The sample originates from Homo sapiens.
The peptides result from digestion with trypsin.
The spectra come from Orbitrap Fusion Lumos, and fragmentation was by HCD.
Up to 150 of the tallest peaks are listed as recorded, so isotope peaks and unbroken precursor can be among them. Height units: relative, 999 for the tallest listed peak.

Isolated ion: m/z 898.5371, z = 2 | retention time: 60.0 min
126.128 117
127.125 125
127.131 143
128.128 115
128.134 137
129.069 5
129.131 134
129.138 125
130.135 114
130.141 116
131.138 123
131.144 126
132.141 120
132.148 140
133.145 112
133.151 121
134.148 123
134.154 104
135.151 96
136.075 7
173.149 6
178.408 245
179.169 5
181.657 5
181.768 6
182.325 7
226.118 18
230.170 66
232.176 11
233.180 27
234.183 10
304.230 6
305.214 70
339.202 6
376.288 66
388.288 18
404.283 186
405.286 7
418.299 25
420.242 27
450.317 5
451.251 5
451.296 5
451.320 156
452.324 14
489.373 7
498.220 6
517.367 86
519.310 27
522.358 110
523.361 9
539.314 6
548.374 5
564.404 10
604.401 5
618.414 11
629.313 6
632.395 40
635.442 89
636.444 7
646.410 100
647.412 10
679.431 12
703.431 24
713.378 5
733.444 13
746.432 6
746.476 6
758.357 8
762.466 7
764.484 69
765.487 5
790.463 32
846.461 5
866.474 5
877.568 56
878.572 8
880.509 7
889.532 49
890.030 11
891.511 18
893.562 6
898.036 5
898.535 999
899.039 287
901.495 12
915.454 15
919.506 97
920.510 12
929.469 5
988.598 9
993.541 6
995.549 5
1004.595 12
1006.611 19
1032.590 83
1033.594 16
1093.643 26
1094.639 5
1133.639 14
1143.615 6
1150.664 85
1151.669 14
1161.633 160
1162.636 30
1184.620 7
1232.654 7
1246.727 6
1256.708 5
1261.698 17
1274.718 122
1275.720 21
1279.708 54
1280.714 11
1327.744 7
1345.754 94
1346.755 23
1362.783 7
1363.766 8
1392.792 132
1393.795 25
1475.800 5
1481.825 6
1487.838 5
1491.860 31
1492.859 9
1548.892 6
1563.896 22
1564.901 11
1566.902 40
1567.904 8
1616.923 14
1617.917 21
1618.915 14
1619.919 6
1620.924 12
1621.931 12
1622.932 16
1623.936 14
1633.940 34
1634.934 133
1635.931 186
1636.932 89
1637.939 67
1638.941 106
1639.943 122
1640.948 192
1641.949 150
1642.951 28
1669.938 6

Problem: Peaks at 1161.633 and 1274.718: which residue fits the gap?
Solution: The match is leucine or isoleucine (L/I): gap 113.085, residue mass 113.084.

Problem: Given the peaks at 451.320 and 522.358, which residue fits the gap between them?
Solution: A residue mass of 71.037, that of alanine (A), matches the observed gap of 71.038.

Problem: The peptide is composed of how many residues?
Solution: Residue count: 11.

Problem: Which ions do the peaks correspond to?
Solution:
- precursor++, 898.54
- precursor++ isotope, 899.04
- b1, 404.28
- b8, 1161.63
- y1, 451.32
- tag reporter, 127.13
- tag reporter, 132.15
- tag reporter, 128.13
- tag reporter, 129.13
- y10, 1392.79
- tag reporter, 131.14
- tag reporter, 127.13
- tag reporter, 129.14
- tag reporter, 131.14
- tag reporter, 134.15
- b9, 1274.72
- tag reporter, 133.15
- tag reporter, 132.14
- tag reporter, 126.13
- tag reporter, 130.14
- tag reporter, 128.13
- tag reporter, 130.14
- tag reporter, 133.15
- y2, 522.36
- tag reporter, 134.15
- b3, 646.41
- b6, 919.51
- tag reporter, 135.15
- b10, 1345.75
- y3, 635.44
- b2, 517.37
- y8, 1150.66
- b7, 1032.59
- cleaved tag, 305.21
- y4, 764.48
- a1, 376.29
- y5, 877.57
- y9, 1279.71
- precursor-H2O++, 889.53
- b5, 790.46
- b8 isotope, 1162.64
- y7, 1093.64
- y10 isotope, 1393.80
- b4, 703.43
- b10 isotope, 1346.76
- b9 isotope, 1275.72
- y6, 1006.61
- a6, 891.51
- y9-H2O, 1261.70
- b7 isotope, 1033.59
- y8-NH3, 1133.64
- y8 isotope, 1151.67
- y1 isotope, 452.32
- b6 isotope, 920.51
- b6-H2O, 901.50
- a7, 1004.60
- y9 isotope, 1280.71
- precursor-H2O++ isotope, 890.03
- a3, 618.41
- b3 isotope, 647.41
- y6-H2O, 988.60
- y2 isotope, 523.36
- y5 isotope, 878.57
- y3 isotope, 636.44
- b1 isotope, 405.29
- a5, 762.47
- a2, 489.37
- b10-H2O, 1327.74
- y4-H2O, 746.48
- a9, 1246.73
- b8-H2O, 1143.62
- y4 isotope, 765.49
- b9-H2O, 1256.71
- y7 isotope, 1094.64

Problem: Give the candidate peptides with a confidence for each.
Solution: [TMTpro]-VLEGSELELAK[TMTpro] - very strong

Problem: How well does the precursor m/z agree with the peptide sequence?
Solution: Compared with the calculated m/z (898.5367), the error amounts to +0.5 ppm.